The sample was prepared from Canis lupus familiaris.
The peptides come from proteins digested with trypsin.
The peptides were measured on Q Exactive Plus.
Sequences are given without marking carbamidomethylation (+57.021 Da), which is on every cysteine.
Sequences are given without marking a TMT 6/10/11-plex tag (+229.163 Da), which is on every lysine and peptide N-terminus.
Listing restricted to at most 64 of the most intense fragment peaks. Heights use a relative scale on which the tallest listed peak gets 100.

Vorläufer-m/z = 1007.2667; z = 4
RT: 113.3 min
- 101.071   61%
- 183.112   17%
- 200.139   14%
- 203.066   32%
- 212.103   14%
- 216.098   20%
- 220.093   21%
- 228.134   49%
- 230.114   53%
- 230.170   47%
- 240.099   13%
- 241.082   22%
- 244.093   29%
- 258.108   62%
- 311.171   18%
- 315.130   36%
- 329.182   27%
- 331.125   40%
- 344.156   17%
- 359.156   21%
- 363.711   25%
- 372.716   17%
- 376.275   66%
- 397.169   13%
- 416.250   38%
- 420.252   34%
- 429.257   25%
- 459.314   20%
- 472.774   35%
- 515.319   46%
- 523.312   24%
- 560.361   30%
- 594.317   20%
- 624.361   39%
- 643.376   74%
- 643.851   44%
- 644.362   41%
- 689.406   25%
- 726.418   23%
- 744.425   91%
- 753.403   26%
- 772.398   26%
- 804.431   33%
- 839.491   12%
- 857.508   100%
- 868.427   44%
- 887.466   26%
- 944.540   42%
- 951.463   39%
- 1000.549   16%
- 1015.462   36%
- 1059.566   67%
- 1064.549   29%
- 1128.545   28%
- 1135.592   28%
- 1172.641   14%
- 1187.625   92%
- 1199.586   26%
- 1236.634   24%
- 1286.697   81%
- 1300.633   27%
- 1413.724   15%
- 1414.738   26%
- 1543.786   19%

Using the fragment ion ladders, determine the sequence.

In neutral form, the 4+ precursor at m/z 1007.2667 has a mass of 4025.038 Da.

Here is the y series, read from the C-terminus and starting from water plus a proton (19.018):
y1 376.275: +357.257 = K(+229.16)
y2 523.312: +147.037 = M(+15.99)
y3 624.361: +101.049 = T
y4 753.403: +129.042 = E
y5 868.427: +115.024 = D
y6 1015.462: +147.035 = M(+15.99)
y7 1128.545: +113.083 = L/I
y8 1199.586: +71.041 = A
y9 1300.633: +101.047 = T
y10 1413.724: +113.091 = L/I
Last y ion to whole peptide (MH+): 2612.32 = a gap, not read here

b series, N-terminal end first, starting from the mass of a proton (1.007):
b1 416.250: +415.243 = W with the terminal +229.16
b2 515.319: +99.069 = V
b3 643.376: +128.057 = Q
b4 744.425: +101.049 = T
b5 857.508: +113.083 = L/I
b6 944.540: +87.032 = S
b7 1059.566: +115.026 = D
b8 1187.625: +128.059 = Q
b9 1286.697: +99.072 = V
b11 1543.786: +257.089 = tentatively C(+57.02) + P, or E + Q, order unknown

Joining the ladders at b 1543.786 and y 1413.724: 1069.54 = a gap, not read here

Partial sequence: WVQTLSDQV[257.089][1069.54]LTALM(+15.99)DETM(+15.99)K. Any L could be I.

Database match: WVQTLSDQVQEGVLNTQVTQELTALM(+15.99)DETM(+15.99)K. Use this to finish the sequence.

257.089 Da is QE, whose residues add up to 257.101.
1069.54 Da is GVLNTQVTQE, whose residues add up to 1069.540.
Its calculated mass is 4025.038 Da, and the precursor gives 4025.038.

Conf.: 99%
Fragment matches:
- b(5), 857.508
- b(8), 1187.625
- b(4), 744.425
- b(9), 1286.697
- b(3), 643.376
- b(7), 1059.566
- y(1), 376.275
- int(QE), 258.108
- imm Q, 101.071
- int(QT), 230.114
- int(VQ), 228.134
- whole tag, 230.170
- b(2), 515.319
- y(5), 868.427
- b(6), 944.540
- int(SDQ), 331.125
- y(6)-CH4SO, 951.463
- y(3), 624.361
- b(1), 416.250
- int(QEG), 315.130
- y(6), 1015.462
- y(5)-CH4SO, 804.431
- int(SD), 203.066
- y(3)-CH4SO, 560.361
- y(7)-CH4SO, 1064.549
- int(DQ), 244.093
- y(8)-CH4SO, 1135.592
- y(7), 1128.545
- int(VQT), 329.182
- y(9), 1300.633
- y(10) M+1, 1414.738
- y(4), 753.403
- y(8), 1199.586
- y(4)-CH4SO, 689.406
- y(9)-CH4SO, 1236.634
- y(2), 523.312
- b(4)-H2O, 726.418
- int(TQE), 359.156
- y(2)-CH4SO, 459.314
- int(NT), 216.098
- b(11), 1543.786
- int(VQT-H2O), 311.171
- int(NTQ), 344.156
- y(10), 1413.724
- int(QT-H2O), 212.103
- int(VQ-CO), 200.139
- int(QE-H2O), 240.099
- b(5)-H2O, 839.491